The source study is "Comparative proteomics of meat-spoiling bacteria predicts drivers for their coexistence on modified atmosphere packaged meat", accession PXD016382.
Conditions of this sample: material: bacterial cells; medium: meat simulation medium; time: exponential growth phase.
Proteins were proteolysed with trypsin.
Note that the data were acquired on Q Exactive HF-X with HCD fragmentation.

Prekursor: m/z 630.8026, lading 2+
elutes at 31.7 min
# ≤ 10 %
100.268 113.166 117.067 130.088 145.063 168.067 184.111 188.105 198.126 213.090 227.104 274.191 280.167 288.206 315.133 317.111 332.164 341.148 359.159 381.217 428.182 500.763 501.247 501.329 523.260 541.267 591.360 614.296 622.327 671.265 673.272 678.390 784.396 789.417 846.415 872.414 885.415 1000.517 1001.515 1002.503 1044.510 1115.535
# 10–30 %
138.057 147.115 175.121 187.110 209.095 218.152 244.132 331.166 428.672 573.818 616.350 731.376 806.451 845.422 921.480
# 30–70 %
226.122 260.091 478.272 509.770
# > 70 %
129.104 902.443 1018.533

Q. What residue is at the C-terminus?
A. Arginine, i.e. R.

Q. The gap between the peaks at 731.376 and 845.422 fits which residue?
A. The match is asparagine (N): gap 114.046, residue mass 114.043.

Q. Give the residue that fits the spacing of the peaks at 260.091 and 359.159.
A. Subtraction gives 99.068, which matches the residue mass of valine (V) (99.068).

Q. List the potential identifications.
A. SGDVGNDDNIVR
Confidence in the match: 99%

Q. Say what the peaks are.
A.
902.443 y8
260.091 b3
845.422 y7
331.166 a4
731.376 y6
175.121 y1
616.350 y5
341.148 b4-H2O
145.063 b2
274.191 y2
1001.515 y9
885.415 y8-NH3
359.159 b4
117.067 a2